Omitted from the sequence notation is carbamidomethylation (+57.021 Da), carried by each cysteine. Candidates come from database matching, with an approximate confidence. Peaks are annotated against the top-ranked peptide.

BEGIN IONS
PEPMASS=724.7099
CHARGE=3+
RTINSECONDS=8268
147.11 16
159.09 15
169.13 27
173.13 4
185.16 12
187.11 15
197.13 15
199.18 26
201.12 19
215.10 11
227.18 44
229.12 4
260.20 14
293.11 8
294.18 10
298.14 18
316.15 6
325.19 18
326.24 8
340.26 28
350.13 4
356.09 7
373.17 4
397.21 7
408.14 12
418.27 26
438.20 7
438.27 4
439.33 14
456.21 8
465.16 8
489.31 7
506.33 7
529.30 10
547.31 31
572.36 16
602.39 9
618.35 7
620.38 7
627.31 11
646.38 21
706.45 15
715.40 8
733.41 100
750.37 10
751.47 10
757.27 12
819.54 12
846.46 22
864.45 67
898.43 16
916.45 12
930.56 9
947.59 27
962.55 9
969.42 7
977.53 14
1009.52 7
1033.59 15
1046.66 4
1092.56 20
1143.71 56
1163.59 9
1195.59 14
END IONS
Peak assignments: 147.11: y1 +K; 260.20: y2 +L; 418.27: y4 +GT; 547.31: y5 +E; 646.38: y6 +V; 733.41: y7 +S; 864.45: y8 +M; 977.53: y9 +L; 1092.56: y10 +D; 1163.59: y11 +A; 227.18: b2 +IL; 340.26: b3 +L; 439.33: b4 +V; 602.39: b5 +Y; 846.46: b7 +ED; 1009.52: b8 +Y; 1195.59: b10 +AD; 201.12: y4-NH3++; 529.30: y5-H2O; 715.40: y7-H2O; 199.18: a2; 187.11: internal-SV; 229.12: internal-DL; 293.11: internal-YE; 326.24: internal-LLV; 350.13: internal-DYA; 373.17: internal-SVEG; 408.14: internal-YED; 465.16: internal-DYAD; 489.31: internal-LLVY
Top hit: ILLVYEDYADLMSVEGTLK
Chance of being right: 99%
Molecular formula: C99H158N20O32S; Calculated mass: 2171.1072 Da; Mass error: +0.3 ppm; Bond coverage: 15 of 18; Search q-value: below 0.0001; Observed mass: 2171.108 Da; Stretches of unproven order: E6-D7, G16-T17
Probably co-isolated: QSVATGTVDGIPVQLSLLVFK, charge 3, m/z 724.75; its peaks: 294.18: y2; 506.33: y4; 706.45: y6; 947.59: y8; 1046.66: y9; 1143.71: y10

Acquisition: Sample conditions: organism: Bdellovibrio bacteriovorus; material: cells; extract: whole cell extract; method: Q Exactive, HCD, 120 min gradient. Peptides were produced with trypsin as the protease. Fragmentation by HCD.